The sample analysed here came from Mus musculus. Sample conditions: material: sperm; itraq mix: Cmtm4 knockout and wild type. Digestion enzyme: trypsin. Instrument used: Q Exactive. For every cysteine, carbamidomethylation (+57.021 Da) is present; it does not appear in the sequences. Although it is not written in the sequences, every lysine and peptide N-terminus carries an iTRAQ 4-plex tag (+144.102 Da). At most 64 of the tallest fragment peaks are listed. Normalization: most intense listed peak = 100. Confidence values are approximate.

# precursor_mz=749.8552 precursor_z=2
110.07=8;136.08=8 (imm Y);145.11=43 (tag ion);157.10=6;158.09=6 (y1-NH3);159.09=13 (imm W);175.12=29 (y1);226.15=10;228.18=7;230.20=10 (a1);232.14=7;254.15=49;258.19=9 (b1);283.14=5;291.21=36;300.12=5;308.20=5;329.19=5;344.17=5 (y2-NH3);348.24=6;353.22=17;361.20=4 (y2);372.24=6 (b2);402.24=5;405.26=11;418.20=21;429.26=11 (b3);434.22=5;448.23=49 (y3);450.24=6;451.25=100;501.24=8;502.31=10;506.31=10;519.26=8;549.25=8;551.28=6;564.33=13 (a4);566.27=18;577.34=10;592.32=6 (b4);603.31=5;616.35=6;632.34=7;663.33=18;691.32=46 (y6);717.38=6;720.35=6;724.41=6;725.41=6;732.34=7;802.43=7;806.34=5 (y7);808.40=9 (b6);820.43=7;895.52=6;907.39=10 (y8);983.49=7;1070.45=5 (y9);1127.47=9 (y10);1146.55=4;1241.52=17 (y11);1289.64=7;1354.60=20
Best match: LNGYTDAGDSWR 99%
PTMs: only the fixed ones
Chemical formula: C62[13C]3H95N18[15N]O22
Backbone bonds with an ion: 9 of 11
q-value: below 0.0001
Source protein: Angiotensin-converting enzyme (Ace, P09470)
Protein's organism: Mus musculus
Observed mass: 1497.696 Da
Order not fixed by the main ion series: A7-D9